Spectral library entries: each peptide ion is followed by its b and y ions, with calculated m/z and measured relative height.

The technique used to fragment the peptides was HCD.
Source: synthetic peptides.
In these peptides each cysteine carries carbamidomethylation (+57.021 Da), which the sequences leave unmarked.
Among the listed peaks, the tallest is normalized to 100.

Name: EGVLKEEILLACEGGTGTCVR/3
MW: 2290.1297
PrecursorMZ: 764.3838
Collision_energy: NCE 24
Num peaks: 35
175.119 9 y1
187.071 2 b2
274.187 4 y2
286.140 6 b3
399.224 4 b4
404.193 1 y8^2
434.218 9 y3
449.748 5 b8^2
468.714 2 y9^2
506.290 26 b9^2
535.266 12 y4
548.729 21 y10^2
562.832 26 b10^2
584.248 13 y11^2
592.287 42 y5
598.350 22 b11^2
640.790 7 y12^2
678.366 5 b12^2
693.335 19 y6
742.887 4 b13^2
750.356 35 y7
771.398 4 b14^2
785.404 8 b7
807.378 100 y8
850.432 2 b16^2
898.488 34 b8
929.467 1 b18^2
936.420 52 y9
1011.572 56 b9
1096.451 43 y10
1124.656 26 b10
1167.488 28 y11
1195.693 30 b11
1280.572 7 y12
1355.724 5 b12

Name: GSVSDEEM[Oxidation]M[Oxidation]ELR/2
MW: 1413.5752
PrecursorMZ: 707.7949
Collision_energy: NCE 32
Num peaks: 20
145.061 18 b2
175.119 49 y1
244.129 23 b3
288.203 41 y2
331.161 26 b4
417.246 23 y3
420.683 5 y6^2
446.188 6 b5
485.204 5 y7^2
542.718 6 y8^2
564.281 30 y4
575.231 3 b6
586.234 13 y9^2
635.768 5 y10^2
711.316 42 y5
840.359 52 y6
969.402 42 y7
1084.429 56 y8
1171.461 100 y9
1270.529 4 y10

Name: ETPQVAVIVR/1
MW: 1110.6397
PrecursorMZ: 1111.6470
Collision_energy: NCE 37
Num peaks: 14
175.119 100 y1
231.098 7 b2
274.187 16 y2
387.271 14 y3
456.209 27 b4
486.340 12 y4
555.277 28 b5
557.377 11 y5
626.314 37 b6
656.445 8 y6
725.383 22 b7
838.467 10 b8
881.557 32 y8
982.604 29 y9

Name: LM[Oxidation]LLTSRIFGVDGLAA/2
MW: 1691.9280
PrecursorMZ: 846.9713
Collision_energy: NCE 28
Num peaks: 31
161.092 18 y2
261.127 60 b2
274.176 3 y3
331.198 4 y4
374.211 50 b3
446.225 12 y5
487.295 16 b4
545.293 5 y6
546.318 4 b9^2
574.828 16 b10^2
588.343 5 b5
602.314 16 y7
624.363 19 b11^2
681.876 28 b12^2
710.387 100 b13^2
749.383 15 y8
766.929 32 b14^2
802.447 13 b15^2
831.476 15 b7
944.560 24 b8
1018.568 6 y10
1091.628 60 b9
1105.600 16 y11
1148.650 16 b10
1206.648 35 y12
1247.718 47 b11
1319.732 19 y13
1362.745 9 b12
1419.766 30 b13
1432.816 24 y14
1532.850 9 b14

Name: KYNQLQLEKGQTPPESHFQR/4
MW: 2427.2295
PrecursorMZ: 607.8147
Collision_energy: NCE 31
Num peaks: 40
136.074 9 imm. Y
175.119 9 y1
292.166 7 b2
294.156 18 y4^2
303.178 6 y2
337.672 47 y5^2
388.208 7 b6^2
450.246 29 y3
450.720 10 y7^2
471.241 24 y12^3
499.246 100 y8^2
514.255 2 y13^3
534.267 11 b4
549.770 17 y9^2
551.950 6 y14^3
587.305 17 y4
601.830 5 b10^2
632.331 4 y16^3
642.310 20 y11^2
647.351 14 b5
660.338 5 b17^3
665.859 8 b11^2
674.337 28 y5
706.357 24 y12^2
713.031 10 y18^3
716.383 31 b12^2
767.385 17 y19^3
770.879 7 y13^2
775.410 17 b6
803.379 16 y6
827.421 12 y14^2
877.957 11 b15^2
888.494 13 b7
891.450 9 y15^2
900.432 41 y7
921.473 5 b16^2
947.992 8 y16^2
997.485 29 y8
1017.536 18 b8
1283.613 3 y11